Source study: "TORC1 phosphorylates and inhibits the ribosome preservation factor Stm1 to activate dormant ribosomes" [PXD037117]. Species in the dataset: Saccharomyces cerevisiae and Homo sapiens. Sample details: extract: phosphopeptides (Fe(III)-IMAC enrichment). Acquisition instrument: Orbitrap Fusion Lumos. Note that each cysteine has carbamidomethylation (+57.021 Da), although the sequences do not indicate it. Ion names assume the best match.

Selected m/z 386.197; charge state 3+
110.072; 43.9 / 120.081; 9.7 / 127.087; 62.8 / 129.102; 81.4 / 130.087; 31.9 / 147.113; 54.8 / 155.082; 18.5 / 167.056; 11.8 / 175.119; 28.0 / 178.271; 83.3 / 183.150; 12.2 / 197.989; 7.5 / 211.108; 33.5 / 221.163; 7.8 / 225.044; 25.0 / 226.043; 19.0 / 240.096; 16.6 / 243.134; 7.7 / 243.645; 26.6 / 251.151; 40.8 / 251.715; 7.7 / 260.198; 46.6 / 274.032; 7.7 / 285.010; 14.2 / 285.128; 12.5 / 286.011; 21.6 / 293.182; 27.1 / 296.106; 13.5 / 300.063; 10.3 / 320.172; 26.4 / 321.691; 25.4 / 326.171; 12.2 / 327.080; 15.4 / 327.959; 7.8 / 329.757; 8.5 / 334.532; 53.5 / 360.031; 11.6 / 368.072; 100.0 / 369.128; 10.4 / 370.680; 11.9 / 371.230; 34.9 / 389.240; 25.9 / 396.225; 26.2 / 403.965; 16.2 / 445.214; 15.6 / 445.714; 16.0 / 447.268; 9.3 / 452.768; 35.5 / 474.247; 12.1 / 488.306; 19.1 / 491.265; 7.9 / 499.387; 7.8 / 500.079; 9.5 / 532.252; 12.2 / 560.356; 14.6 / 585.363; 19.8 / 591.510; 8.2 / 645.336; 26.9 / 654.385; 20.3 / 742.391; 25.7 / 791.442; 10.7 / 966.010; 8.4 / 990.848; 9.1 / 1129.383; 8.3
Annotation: y1-H2O (129.102) | a2 (127.087) | y1 (147.113) | y2 (260.198) | immonium H (110.072) | y8-H3PO4²⁺ (452.768) | y3-H2O (371.230) | y1-NH3 (130.087) | y5²⁺ (293.182) | y7-H3PO4²⁺ (396.225) | y3 (389.240) | y6-H3PO4 (654.385) | y5 (585.363) | y4 (488.306) | b2 (155.082) | y7²⁺ isotope (445.714) | y7²⁺ (445.214) | PVE internal (326.171) | b5-H3PO4 (474.247) | y7-H3PO4 (791.442)
Peptide: GPIHS[+79.9663]PVELK - secure
Calculated monoisotopic mass: 1155.5689 Da | Cleavages seen: 7 of 9